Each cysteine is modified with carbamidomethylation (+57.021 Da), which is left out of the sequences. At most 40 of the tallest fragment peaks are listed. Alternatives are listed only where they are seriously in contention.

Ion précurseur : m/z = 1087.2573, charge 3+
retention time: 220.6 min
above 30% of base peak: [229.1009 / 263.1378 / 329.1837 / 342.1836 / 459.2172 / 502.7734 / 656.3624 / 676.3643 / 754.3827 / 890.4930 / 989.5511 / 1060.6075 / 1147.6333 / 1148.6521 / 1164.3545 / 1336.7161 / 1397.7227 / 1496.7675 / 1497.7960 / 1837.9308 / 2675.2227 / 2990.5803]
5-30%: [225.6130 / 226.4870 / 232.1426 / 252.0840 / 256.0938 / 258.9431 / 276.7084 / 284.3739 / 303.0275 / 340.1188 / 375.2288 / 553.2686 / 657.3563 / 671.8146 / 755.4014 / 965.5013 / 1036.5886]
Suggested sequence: TGAVVDILAQNVIQPMLVSYSAVTLATETVR [0.90]
Modified residues: none; Chemical formula: C144H243N37O46S; Calculated mass: 3258.7534 Da; Explained intensity: 39%; Bonds covered: 10 of 30; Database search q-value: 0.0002; Protein match: T-complex protein 1 subunit delta (G4VHD9); Residues whose order the peaks leave open: T1-V4, V5-I7, L8-L17, S19-Y20, T24-L25, A26-E28, T29-R31
Labelled peaks:
329.1837,b4
342.1836,PML internal
375.2288,y3
656.3624,b7
676.3643,y6
890.4930,y8
989.5511,y9
1060.6075,y10
1147.6333,y11
1397.7227,y13
1496.7675,y14

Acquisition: Species of origin: Schistosoma mansoni. Sample conditions: material: male posterior third (back end); time: adult, 45 days after mouse infection; sex: male. Protein cleavage by trypsin.